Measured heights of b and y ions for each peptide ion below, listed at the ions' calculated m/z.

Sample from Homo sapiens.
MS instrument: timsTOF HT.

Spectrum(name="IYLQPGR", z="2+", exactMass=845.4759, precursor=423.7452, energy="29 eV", peaks=[(277.155, 0.43, "b2"), (329.193, 0.99, "y3"), (457.252, 1.00, "y4"), (570.336, 0.43, "y5"), (733.399, 0.74, "y6")])

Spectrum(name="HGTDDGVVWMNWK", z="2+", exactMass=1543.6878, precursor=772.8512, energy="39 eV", peaks=[(195.088, 0.20, "b2"), (296.135, 0.18, "b3"), (333.192, 0.84, "y2"), (411.162, 0.51, "b4"), (447.235, 0.70, "y3"), (526.189, 0.45, "b5"), (578.276, 0.56, "y4"), (583.211, 0.15, "b6"), (682.279, 0.50, "b7"), (764.355, 1.00, "y5"), (781.348, 0.65, "b8"), (863.423, 0.68, "y6"), (962.492, 0.21, "y7"), (967.427, 0.28, "b9"), (1019.513, 0.12, "y8"), (1098.467, 0.21, "b10"), (1134.540, 0.22, "y9"), (1212.510, 0.25, "b11"), (1249.567, 0.10, "y10"), (1350.615, 0.21, "y11"), (1398.590, 0.08, "b12"), (1407.636, 0.07, "y12")])

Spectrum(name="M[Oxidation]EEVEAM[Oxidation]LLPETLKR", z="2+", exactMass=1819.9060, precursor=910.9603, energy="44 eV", peaks=[(277.085, 0.61, "b2"), (406.128, 0.61, "b3"), (505.196, 0.29, "b4"), (517.346, 0.30, "y4"), (634.239, 0.17, "b5"), (705.276, 0.56, "b6"), (743.441, 1.00, "y6"), (852.311, 0.37, "b7"), (856.525, 0.76, "y7"), (965.395, 0.65, "b8"), (969.609, 0.50, "y8"), (1078.479, 0.33, "b9"), (1116.645, 0.31, "y9"), (1187.682, 0.16, "y10"), (1316.724, 0.20, "y11"), (1415.793, 0.15, "y12")])

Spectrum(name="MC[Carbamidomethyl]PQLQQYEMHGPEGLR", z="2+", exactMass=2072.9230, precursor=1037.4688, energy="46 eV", peaks=[(345.224, 0.41, "y3"), (517.190, 0.85, "b4"), (571.320, 0.59, "y5"), (628.341, 0.58, "y6"), (630.274, 0.59, "b5"), (758.332, 0.48, "b6"), (765.400, 0.72, "y7"), (896.441, 0.62, "y8"), (1025.483, 0.72, "y9"), (1316.605, 0.55, "y11"), (1557.748, 1.00, "y13")])

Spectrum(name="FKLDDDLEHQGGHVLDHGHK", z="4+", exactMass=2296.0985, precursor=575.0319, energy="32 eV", peaks=[(276.171, 0.36, "b2"), (284.172, 0.16, "y2"), (341.193, 0.17, "y3"), (389.255, 0.37, "b3"), (403.219, 0.30, "y7++"), (478.252, 0.39, "y4"), (528.770, 0.45, "y10++"), (592.800, 0.34, "y11++"), (593.279, 0.51, "y5"), (661.329, 0.44, "y12++"), (678.315, 0.29, "b12++"), (706.363, 1.00, "y6"), (725.850, 0.64, "y13++"), (734.336, 0.14, "b6"), (746.844, 0.38, "b13++"), (782.392, 0.38, "y14++"), (805.432, 0.41, "y7"), (839.906, 0.40, "y15++"), (847.420, 0.24, "b7"), (897.419, 0.21, "y16++"), (954.933, 0.78, "y17++"), (976.462, 0.33, "b8"), (1184.592, 0.21, "y11"), (1355.623, 0.25, "b12")])

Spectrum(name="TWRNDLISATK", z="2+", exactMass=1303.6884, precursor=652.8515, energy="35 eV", peaks=[(248.160, 0.98, "y2"), (288.134, 0.30, "b2"), (319.198, 1.00, "y3"), (406.230, 0.29, "y4"), (444.235, 0.34, "b3"), (519.314, 0.24, "y5"), (558.278, 0.17, "b4"), (632.398, 0.34, "y6"), (673.305, 0.38, "b5"), (747.425, 0.30, "y7"), (786.389, 0.35, "b6"), (899.473, 0.47, "b7"), (986.505, 0.17, "b8"), (1017.569, 0.25, "y9"), (1057.542, 0.62, "b9"), (1158.590, 0.29, "b10")])

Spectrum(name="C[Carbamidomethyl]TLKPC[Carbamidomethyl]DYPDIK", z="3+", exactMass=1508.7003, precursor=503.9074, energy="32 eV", peaks=[(260.197, 0.22, "y2"), (262.086, 0.25, "b2"), (375.170, 0.65, "b3"), (375.224, 0.41, "y3"), (380.678, 0.48, "b6++"), (438.191, 0.59, "b7++"), (472.277, 1.00, "y4"), (568.276, 0.35, "y9++"), (635.340, 0.18, "y5"), (750.367, 0.38, "y6"), (875.375, 0.23, "b7"), (910.398, 0.30, "y7"), (1007.450, 0.48, "y8"), (1135.545, 0.24, "y9")])

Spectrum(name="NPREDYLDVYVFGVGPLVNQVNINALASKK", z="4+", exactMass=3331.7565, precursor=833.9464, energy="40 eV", peaks=[(362.240, 0.60, "y3"), (433.277, 0.16, "y4"), (502.228, 0.76, "b8++"), (546.361, 0.23, "y5"), (551.762, 0.89, "b9++"), (612.274, 0.28, "b5"), (617.398, 0.17, "y6"), (633.293, 0.33, "b10++"), (650.373, 0.34, "y12++"), (682.828, 0.49, "b11++"), (699.907, 0.66, "y13++"), (731.441, 0.41, "y7"), (775.337, 0.18, "b6"), (804.975, 0.53, "y15++"), (833.486, 0.93, "y16++"), (844.525, 0.21, "y8"), (883.020, 0.31, "y17++"), (888.421, 0.19, "b7"), (911.531, 0.18, "y18++"), (958.568, 0.12, "y9"), (985.065, 0.29, "y19++"), (1003.448, 0.45, "b8"), (1034.599, 0.55, "y20++"), (1102.516, 1.00, "b9"), (1116.131, 0.31, "y21++"), (1185.695, 0.20, "y11"), (1265.580, 0.19, "b10"), (1299.738, 0.11, "y12"), (1364.648, 0.20, "b11"), (1398.806, 0.28, "y13")])

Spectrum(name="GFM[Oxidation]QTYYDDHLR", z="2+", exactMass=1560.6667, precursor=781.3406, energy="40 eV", peaks=[(352.133, 0.94, "b3"), (480.191, 1.00, "b4"), (540.289, 0.59, "y4"), (655.316, 0.60, "y5"), (818.379, 0.61, "y6"), (981.442, 0.39, "y7"), (1082.490, 0.55, "y8")])